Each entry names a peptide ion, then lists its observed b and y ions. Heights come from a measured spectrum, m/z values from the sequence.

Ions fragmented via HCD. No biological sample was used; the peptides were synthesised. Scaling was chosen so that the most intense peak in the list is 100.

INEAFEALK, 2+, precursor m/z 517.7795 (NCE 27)
147.113,12% [y1]; 228.134,49% [b2]; 260.197,8% [y2]; 331.234,13% [y3]; 357.177,13% [b3];
428.214,3% [b4]; 460.277,16% [y4]; 461.237,8% [y8^2+]; 607.345,56% [y5]; 678.382,54% [y6];
775.362,2% [b7]; 807.425,100% [y7]; 921.468,97% [y8]

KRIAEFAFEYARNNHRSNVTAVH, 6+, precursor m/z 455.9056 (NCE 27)
156.077,100% [y1]; 214.119,3% [y4^2+]; 235.166,1% [b4^2+]; 255.145,15% [y2]; 263.653,1% [y5^2+];
299.687,6% [b5^2+]; 326.182,33% [y3]; 340.849,4% [y9^3+]; 373.221,22% [b6^2+]; 408.740,42% [b7^2+];
427.230,36% [y4]; 469.325,2% [b4]; 482.274,18% [b8^2+]; 492.591,29% [y13^3+]; 510.770,3% [y9^2+];
546.795,9% [b9^2+]; 546.945,89% [y14^3+]; 589.959,61% [y15^3+]; 598.367,8% [b5]; 638.982,24% [y16^3+];
662.661,5% [y17^3+]; 735.707,9% [b18^3+]; 745.436,6% [b6]; 816.473,11% [b7]

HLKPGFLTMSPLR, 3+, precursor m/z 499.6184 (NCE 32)
175.119,16% [y1]; 193.132,3% [y3^2+]; 236.648,2% [y4^2+]; 251.150,30% [b2]; 288.203,2% [y2];
340.698,18% [b6^2+]; 379.245,5% [b3]; 385.256,26% [y3]; 397.240,12% [b7^2+]; 447.763,6% [b8^2+];
472.288,68% [y4]; 513.284,2% [b9^2+]; 533.319,4% [b5]; 556.800,1% [b10^2+]; 559.805,7% [y10^2+];
603.328,67% [y5]; 605.326,4% [b11^2+]; 623.852,5% [y11^2+]; 680.388,12% [b6]; 704.376,100% [y6];
793.472,3% [b7]; 817.460,17% [y7]; 894.520,2% [b8]; 964.528,2% [y8]; 1021.550,2% [y9];
1118.603,5% [y10]

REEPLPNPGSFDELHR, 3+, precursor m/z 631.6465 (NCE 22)
361.695,6% [b6^2+]; 418.717,6% [b7^2+]; 529.257,94% [y9^2+]; 539.270,12% [b10^2+]; 625.330,100% [b5];
634.805,56% [y11^2+]; 669.331,12% [y5]; 816.400,12% [y6]; 836.426,56% [b7]; 903.432,12% [y7];
960.453,12% [y8]; 1057.506,25% [y9]

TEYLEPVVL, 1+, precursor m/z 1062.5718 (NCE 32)
231.098,53% [b2]; 231.170,46% [y2]; 394.161,65% [b3]; 427.292,100% [y4]; 507.245,19% [b4];
636.288,9% [b5]

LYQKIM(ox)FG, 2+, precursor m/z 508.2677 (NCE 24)
223.108,16% [y2]; 277.155,33% [b2]; 370.143,5% [y3]; 370.194,4% [y6^2+]; 405.213,6% [b3];
451.726,13% [y7^2+]; 483.227,6% [y4]; 533.308,3% [b4]; 611.322,19% [y5]; 646.392,3% [b5];
739.381,100% [y6]; 793.428,18% [b6]; 902.444,27% [y7]

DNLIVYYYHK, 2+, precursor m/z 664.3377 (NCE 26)
147.113,7% [y1]; 230.077,70% [b2]; 284.172,9% [y2]; 343.161,70% [b3]; 447.235,7% [y3];
456.245,25% [b4]; 493.261,2% [y7^2+]; 549.803,7% [y8^2+]; 555.314,7% [b5]; 610.298,13% [y4];
773.362,44% [y5]; 872.430,100% [y6]; 985.514,51% [y7]; 1098.598,11% [y8]; 1181.563,4% [b9]

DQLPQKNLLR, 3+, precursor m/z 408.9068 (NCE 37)
175.119,65% [y1]; 201.147,1% [y3^2+]; 244.093,74% [b2]; 288.203,33% [y2]; 322.216,4% [y5^2+];
357.177,3% [b3]; 386.245,3% [y6^2+]; 401.287,42% [y3]; 434.772,48% [y7^2+]; 515.330,69% [y4];
643.425,100% [y5]; 771.484,64% [y6]; 868.536,16% [y7]

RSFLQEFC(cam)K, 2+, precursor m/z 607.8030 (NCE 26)
147.113,38% [y1]; 244.140,2% [b2]; 307.143,76% [y2]; 316.679,1% [b5^2+]; 381.201,15% [b6^2+];
391.209,5% [b3]; 454.212,46% [y3]; 454.735,8% [b7^2+]; 504.293,21% [b4]; 534.750,2% [b8^2+];
583.254,19% [y4]; 632.352,41% [b5]; 711.313,10% [y5]; 761.394,100% [b6]; 824.397,2% [y6];
908.462,99% [b7]; 971.466,2% [y7]; 1058.498,9% [y8]; 1068.493,50% [b8]

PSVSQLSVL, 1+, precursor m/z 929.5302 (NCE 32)
185.092,35% [b2]; 231.170,6% [y2]; 284.160,62% [b3]; 371.193,53% [b4]; 499.251,100% [b5];
612.335,81% [b6]; 699.367,41% [b7]; 798.436,20% [b8]

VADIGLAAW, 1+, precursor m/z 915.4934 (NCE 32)
171.113,23% [b2]; 205.097,21% [y1]; 276.134,25% [y2]; 286.140,100% [b3]; 347.171,4% [y3];
399.224,36% [b4]; 456.245,61% [b5]; 460.255,3% [y4]; 517.277,5% [y5]; 569.329,39% [b6];
630.361,4% [y6]; 640.366,33% [b7]; 711.404,11% [b8]

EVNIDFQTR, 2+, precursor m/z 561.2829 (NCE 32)
175.119,7% [y1]; 229.118,13% [b2]; 276.167,9% [y2]; 343.161,19% [b3]; 390.206,1% [y6^2+];
404.225,11% [y3]; 551.294,43% [y4]; 666.321,100% [y5]; 779.405,26% [y6]; 893.448,59% [y7]